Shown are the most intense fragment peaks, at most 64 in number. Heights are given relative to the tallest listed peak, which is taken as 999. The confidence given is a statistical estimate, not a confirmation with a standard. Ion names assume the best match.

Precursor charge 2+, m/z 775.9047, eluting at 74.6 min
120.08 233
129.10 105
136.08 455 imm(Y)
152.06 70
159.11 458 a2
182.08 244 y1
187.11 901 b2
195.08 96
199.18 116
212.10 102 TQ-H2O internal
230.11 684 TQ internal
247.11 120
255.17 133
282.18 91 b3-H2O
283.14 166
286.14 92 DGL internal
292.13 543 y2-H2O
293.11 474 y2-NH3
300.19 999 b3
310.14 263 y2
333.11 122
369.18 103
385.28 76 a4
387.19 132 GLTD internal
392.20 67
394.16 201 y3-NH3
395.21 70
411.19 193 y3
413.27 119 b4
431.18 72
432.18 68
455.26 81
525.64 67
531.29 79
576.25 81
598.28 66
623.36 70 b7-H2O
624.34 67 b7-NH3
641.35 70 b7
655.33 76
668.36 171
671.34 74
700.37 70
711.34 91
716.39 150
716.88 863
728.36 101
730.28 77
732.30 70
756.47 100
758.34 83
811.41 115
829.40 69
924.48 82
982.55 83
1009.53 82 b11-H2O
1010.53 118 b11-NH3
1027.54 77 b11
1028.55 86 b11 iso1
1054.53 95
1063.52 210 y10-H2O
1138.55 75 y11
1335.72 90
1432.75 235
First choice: SVLIGNGLTDGLTQY [99%]
Modified residues: none
Theoretical neutral mass: 1549.7988 Da
Mass error: -2.5 ppm
Explained intensity: 60%
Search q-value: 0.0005
Protein match: Carboxypeptidase Y homolog A (cpyA, Q2TYA1)
Protein positions: 290-304
Measured neutral mass: 1549.795 Da
Cleavage: one end was not made by the enzyme

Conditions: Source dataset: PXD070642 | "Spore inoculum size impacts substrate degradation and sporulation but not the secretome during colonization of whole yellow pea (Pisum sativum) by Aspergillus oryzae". The study's record names Lathyrus oleraceus and Aspergillus oryzae RIB40. The study asks how spore inoculum size affects solid-state fermentation of whole yellow pea by Aspergillus oryzae, grown for 7 days. Aqueous extracts of colonized peas from different inoculum sizes were compared by secretome proteomics, alongside enzyme assays, colonization, biomass loss and sporulation. Experimental condition: material: aqueous extract of colonized pea; time: 7 days; medium: whole yellow pea (solid-state fermentation). The proteins were cleaved with trypsin. Instrument of acquisition: Orbitrap Exploris 480.